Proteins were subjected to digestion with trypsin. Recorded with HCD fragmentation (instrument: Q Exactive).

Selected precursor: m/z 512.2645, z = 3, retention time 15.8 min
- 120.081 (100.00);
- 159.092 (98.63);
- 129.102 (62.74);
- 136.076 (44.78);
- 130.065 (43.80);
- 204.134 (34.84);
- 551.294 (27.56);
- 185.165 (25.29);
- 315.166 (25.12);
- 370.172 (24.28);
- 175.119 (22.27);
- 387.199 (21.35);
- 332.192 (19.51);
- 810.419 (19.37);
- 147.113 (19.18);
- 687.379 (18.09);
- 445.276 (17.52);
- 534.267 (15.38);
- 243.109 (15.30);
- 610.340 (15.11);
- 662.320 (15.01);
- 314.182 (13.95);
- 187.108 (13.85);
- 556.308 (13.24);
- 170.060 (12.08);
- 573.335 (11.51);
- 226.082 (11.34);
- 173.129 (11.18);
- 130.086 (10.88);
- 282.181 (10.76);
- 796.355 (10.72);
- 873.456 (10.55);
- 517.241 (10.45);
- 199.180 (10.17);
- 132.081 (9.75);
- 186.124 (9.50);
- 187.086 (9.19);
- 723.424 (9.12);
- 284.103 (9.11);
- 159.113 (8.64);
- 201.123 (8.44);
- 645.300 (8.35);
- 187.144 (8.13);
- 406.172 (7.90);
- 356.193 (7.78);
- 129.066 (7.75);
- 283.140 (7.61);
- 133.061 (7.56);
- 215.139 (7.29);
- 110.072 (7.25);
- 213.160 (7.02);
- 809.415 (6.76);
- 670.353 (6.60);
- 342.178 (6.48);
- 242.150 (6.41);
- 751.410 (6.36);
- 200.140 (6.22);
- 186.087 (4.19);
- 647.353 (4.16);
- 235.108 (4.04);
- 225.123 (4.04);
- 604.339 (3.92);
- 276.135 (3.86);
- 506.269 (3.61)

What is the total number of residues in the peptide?
Its length is 13 residues.

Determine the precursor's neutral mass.
By the relation M = (m/z − 1.00728) × 3, M is 1533.772 Da.

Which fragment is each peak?
147.113,y1
204.134,y2
332.192,y3
445.276,y4
573.335,y5
687.379,y6
873.456,y7
186.124,b2
387.199,b4
534.267,b5
662.320,b6
129.102,y1-H2O
130.086,y1-NH3
187.108,y2-NH3
314.182,y3-H2O
315.166,y3-NH3
556.308,y5-NH3
670.353,y6-NH3
370.172,b4-NH3
517.241,b5-NH3
645.300,b6-NH3
506.269,a5
186.087,int(QG)
242.150,int(QL)
243.109,int(NQ)
276.135,int(FQ)
356.193,int(NQL)
406.172,int(GSNF)
120.081,imm F
159.092,imm W

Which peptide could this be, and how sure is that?
KGSNFQWNQLQGK [confident]